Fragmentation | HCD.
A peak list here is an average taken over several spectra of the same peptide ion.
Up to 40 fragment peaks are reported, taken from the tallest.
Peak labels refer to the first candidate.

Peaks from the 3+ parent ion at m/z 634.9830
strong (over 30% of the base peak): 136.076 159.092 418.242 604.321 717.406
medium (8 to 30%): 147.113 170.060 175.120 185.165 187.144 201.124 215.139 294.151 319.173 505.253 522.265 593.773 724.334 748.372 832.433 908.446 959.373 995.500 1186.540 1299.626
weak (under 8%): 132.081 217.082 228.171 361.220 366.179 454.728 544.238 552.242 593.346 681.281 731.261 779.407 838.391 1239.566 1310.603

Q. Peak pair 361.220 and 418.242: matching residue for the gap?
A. Observed 57.022, residue mass 57.021, matched to glycine (G).

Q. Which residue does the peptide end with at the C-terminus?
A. Valine, V.

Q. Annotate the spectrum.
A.
  361.220 y3
  418.242 y4
  604.321 y5
  717.406 y6
  832.433 y7
  995.500 y8
  1239.566 y10
  1310.603 y11
  724.334 y12(2+)
  838.391 y14(2+)
  228.171 b2
  593.346 b5
  779.407 b7
  908.446 b8
  454.728 b8(2+)
  1186.540 b10
  593.773 b10(2+)
  1299.626 b11
  294.151 y5-NH3(2+)
  366.179 internal-VEH
  136.076 imm. Y
  159.092 imm. W

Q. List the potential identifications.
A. VKVEHADEYDLWGSRV
Confidence in the match: 99%

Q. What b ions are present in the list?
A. b2, b5, b7, b8, b10 and b11.

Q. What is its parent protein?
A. Ribosomal protein uS12 methylthiotransferase RimO (rimO, P0AEI4), residues 426 to 441.